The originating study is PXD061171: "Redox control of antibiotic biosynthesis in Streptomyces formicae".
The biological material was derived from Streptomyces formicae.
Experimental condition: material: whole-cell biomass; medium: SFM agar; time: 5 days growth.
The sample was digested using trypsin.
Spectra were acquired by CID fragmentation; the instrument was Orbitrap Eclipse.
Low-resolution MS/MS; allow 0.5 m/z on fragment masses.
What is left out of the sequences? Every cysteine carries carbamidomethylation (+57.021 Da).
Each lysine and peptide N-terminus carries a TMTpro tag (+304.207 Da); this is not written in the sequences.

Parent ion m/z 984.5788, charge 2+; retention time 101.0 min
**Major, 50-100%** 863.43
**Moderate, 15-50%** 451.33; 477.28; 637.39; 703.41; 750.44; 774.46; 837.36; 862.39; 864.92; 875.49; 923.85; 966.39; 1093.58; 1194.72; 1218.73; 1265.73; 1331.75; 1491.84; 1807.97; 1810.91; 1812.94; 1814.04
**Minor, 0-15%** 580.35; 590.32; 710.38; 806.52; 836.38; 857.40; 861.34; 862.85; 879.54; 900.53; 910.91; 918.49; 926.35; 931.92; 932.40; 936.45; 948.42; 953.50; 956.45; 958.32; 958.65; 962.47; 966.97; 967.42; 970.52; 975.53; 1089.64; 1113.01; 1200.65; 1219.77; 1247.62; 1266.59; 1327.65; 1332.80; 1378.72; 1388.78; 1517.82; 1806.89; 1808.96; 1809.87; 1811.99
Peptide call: GDLLATLTELGEK 0.99
Formula: C75[13C]14H152N16[15N]4O28
Precursor error: -0.3 ppm
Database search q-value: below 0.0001
Species: Streptomyces formicae
Order taken from the database: G1-D2, L7-T8
Fragment ions: 451.33 [y1], 477.28 [b2], 580.35 [y2], 590.32 [b3], 637.39 [y3], 703.41 [b4], 750.44 [y4], 774.46 [b5], 857.40 [b6-H2O], 862.39 [y5-NH3], 875.49 [b6], 879.54 [y5], 962.47 [y6-H2O], 970.52 [b7-H2O], 975.53 [precursor-H2O(2+)], 1089.64 [b8], 1093.58 [y7], 1194.72 [y8], 1200.65 [b9-H2O], 1218.73 [b9], 1219.77 [b9 isotope], 1247.62 [y9-H2O], 1265.73 [y9], 1266.59 [y9 isotope], 1331.75 [b10], 1332.80 [b10 isotope], 1378.72 [y10], 1388.78 [b11], 1491.84 [y11], 1517.82 [b12]